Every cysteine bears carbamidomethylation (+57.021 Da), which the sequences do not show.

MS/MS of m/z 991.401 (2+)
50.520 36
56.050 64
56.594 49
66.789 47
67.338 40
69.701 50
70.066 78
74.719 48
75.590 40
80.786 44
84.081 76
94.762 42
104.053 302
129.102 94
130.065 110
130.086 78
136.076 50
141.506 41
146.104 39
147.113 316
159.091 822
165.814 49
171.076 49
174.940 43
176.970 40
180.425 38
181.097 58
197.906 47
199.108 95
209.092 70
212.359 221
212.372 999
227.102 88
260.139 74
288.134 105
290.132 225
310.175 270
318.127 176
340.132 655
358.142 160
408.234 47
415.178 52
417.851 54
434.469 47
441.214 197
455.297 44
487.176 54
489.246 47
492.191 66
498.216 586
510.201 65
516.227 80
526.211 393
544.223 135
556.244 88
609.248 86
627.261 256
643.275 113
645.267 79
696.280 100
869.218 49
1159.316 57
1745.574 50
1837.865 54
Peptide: EPMWTSNYDTNSDMYK, near certain, 99%
Elemental formula: C85H120N20O31S2
Matched intensity: 59%
Backbone bonds with an ion: 9 of 15
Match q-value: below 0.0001
Source protein: alpha-amylase (CNAG_02189, J9VQD3)
Residues: 366-381
Species: Cryptococcus neoformans
Precursor neutral mass: 1980.787 Da
Order not shown by the fragments: E1-P2, S6-N11
What each peak is:
50.520 36 ?
56.050 64 ?
56.594 49 ?
66.789 47 ?
67.338 40 ?
69.701 50 ?
70.066 78 imm P
74.719 48 ?
75.590 40 ?
80.786 44 ?
84.081 76 imm K-NH3
94.762 42 ?
104.053 302 imm M
129.102 94 y1-H2O+
130.065 110 ?
130.086 78 y1-NH3+
136.076 50 imm Y
141.506 41 ?
146.104 39 ?
147.113 316 y1+
159.091 822 imm W
165.814 49 ?
171.076 49 ?
174.940 43 ?
176.970 40 ?
180.425 38 ?
181.097 58 ?
197.906 47 ?
199.108 95 a2+
209.092 70 b2-H2O+
212.359 221 ?
212.372 999 ?
227.102 88 b2+
260.139 74 int(WT-CO)
288.134 105 int(WT)
290.132 225 int(MW-CO)
310.175 270 y2+
318.127 176 int(MW)
340.132 655 b3-H2O+
358.142 160 b3+
408.234 47 ?
415.178 52 int(PMW)
417.851 54 ?
434.469 47 ?
441.214 197 y3+
455.297 44 ?
487.176 54 ?
489.246 47 ?
492.191 66 ?
498.216 586 ?
510.201 65 ?
516.227 80 a4+
526.211 393 b4-H2O+
544.223 135 b4+
556.244 88 y4+
609.248 86 ?
627.261 256 b5-H2O+
643.275 113 y5+
645.267 79 b5+
696.280 100 ?
869.218 49 ?
1159.316 57 ?
1745.574 50 ?
1837.865 54 ?

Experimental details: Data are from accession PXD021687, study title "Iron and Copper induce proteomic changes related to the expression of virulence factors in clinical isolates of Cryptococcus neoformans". Origin (species): Cryptococcus neoformans VNI. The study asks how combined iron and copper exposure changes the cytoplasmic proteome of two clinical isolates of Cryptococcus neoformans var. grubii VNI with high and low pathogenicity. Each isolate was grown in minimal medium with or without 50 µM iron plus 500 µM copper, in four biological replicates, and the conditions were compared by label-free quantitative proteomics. The sample: strain: clinical isolate 2807 (VNI); material: cytoplasmic protein extract of yeast cells; medium: minimal medium. Digested with trypsin. Analysis was carried out on Q Exactive HF.